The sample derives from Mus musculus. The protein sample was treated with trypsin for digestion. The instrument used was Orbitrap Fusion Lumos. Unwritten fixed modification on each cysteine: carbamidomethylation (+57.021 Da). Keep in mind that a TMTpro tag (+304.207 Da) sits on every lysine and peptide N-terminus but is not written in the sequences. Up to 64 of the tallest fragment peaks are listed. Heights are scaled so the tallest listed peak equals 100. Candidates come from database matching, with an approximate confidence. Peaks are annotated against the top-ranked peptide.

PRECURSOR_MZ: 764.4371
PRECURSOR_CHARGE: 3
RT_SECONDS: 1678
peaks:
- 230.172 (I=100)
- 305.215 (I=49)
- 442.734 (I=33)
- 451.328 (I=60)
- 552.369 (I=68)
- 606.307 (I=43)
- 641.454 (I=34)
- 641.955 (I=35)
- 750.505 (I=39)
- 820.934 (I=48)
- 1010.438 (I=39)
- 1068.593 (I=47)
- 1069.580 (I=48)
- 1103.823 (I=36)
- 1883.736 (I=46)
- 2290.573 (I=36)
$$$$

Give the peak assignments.
552.369	y2
750.505	y4
606.307	b3
820.934	b10++
305.215	cleaved tag

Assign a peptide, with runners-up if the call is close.
  GEDSSDDKVVVTK	99%

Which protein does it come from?
Neurofilament medium polypeptide (Nefm, P08553), residues 776 to 788.

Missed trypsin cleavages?
Count: 1. Location: after K8.

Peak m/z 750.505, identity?
The ion y4 accounts for m/z 750.505: the last 4 residues (VVTK), charge 1+.